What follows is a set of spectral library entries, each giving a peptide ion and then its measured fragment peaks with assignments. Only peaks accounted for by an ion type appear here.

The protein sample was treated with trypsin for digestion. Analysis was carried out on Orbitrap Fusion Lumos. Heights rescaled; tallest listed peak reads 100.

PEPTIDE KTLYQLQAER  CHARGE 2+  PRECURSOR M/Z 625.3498
101.107 6 a1+
136.076 3 immonium Y
175.119 18 y1+
187.144 7 int TL-CO
197.128 3 int TL-H2O
212.138 7 b2-H2O+
213.123 3 b2-NH3+
215.137 4 int TL
230.150 11 b2+
292.129 4 int YQ
375.199 10 y3+
405.213 3 int LYQ
503.255 19 y4+
506.296 3 b4+
616.337 44 y5+
727.370 5 y6-NH3+
744.395 51 y6+
907.461 91 y7+
1020.544 100 y8+
1103.572 7 y9-H2O+
1121.593 95 y9+
Match confidence: firm, 99%

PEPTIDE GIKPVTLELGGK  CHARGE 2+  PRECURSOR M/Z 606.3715
129.102 100 y1-H2O+
143.118 10 a2+
147.113 2 y1+
169.133 3 int PV-CO
171.113 1 b2+
197.128 2 int PV
204.134 2 y2+
242.186 1 int IK
261.155 6 y3+
280.167 2 int PVT-H2O
281.197 2 b3-H2O+
298.176 4 int PVT
325.223 1 int KPV
344.181 2 int TLE
374.239 10 y4+
396.260 2 b4+
411.260 2 int PVTL
485.273 2 y5-H2O+
503.282 6 y5+
540.302 10 int PVTLE
616.366 5 y6+
653.387 6 int PVTLEL
717.413 13 y7+
816.482 7 y8+
838.503 2 b8+
895.525 5 y9-H2O+
913.533 98 y9+
1023.609 9 y10-H2O+
1041.629 25 y10+
1211.739 9 parent+
Match confidence: firm, 99%